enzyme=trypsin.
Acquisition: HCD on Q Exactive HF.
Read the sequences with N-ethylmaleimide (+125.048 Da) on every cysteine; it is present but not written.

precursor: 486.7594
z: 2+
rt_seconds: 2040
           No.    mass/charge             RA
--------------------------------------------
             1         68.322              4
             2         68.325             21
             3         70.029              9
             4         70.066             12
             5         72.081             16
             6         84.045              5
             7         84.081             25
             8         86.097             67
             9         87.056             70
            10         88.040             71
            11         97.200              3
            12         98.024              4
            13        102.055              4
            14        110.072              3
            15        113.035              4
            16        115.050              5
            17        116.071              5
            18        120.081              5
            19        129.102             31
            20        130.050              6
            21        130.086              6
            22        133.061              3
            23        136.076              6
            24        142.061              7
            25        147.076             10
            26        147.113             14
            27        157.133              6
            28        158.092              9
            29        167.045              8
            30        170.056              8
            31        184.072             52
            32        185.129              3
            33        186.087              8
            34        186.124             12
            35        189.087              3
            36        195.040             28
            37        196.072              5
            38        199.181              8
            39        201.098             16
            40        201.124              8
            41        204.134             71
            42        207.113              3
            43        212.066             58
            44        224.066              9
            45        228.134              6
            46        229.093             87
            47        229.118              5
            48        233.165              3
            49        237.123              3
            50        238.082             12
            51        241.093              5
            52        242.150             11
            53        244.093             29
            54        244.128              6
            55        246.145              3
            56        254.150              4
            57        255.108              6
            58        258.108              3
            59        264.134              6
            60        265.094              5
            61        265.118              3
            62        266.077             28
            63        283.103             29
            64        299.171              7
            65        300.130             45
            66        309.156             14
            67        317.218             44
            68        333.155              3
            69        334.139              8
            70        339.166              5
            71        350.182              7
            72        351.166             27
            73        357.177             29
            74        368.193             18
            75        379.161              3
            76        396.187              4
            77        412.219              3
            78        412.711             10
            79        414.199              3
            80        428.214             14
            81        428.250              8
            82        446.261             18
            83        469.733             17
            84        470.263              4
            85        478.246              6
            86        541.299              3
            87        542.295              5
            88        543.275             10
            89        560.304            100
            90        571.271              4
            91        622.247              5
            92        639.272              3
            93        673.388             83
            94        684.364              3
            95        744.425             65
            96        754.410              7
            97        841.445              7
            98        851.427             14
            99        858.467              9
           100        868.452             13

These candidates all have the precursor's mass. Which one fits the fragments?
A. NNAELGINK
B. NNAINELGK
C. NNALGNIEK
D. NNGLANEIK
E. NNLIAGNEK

B, which is NNAINELGK.

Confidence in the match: 99%
Matched peaks: y5 = 560.304, b2 = 229.093, y6 = 673.388, y2 = 204.134, a1 = 87.056, imm. L/I = 86.097, y7 = 744.425, b2-NH3 = 212.066, b3 = 300.130, y3 = 317.218, y1-H2O = 129.102, internal-INE = 357.177, internal-NE = 244.093, b3-NH3 = 283.103, imm. K-NH3 = 84.081, y4 = 446.261, a2 = 201.098, internal-AINE = 428.214, y1 = 147.113, y2-H2O = 186.124, y5-NH3 = 543.275, internal-NA-CO = 158.092, y8 = 858.467, y4-H2O = 428.250, internal-NA = 186.087, y8-NH3 = 841.445, internal-NAI = 299.171, precursor-NH3++ = 478.246, y1-NH3 = 130.086, internal-IN = 228.134, internal-AI-CO = 157.133, internal-INE-H2O = 339.166, y5-H2O = 542.295, imm. E-H2O = 84.045, internal-INEL = 470.263, b4-NH3 = 396.187, imm. E = 102.055, b6-NH3 = 639.272, internal-AI = 185.129, internal-NELG = 414.199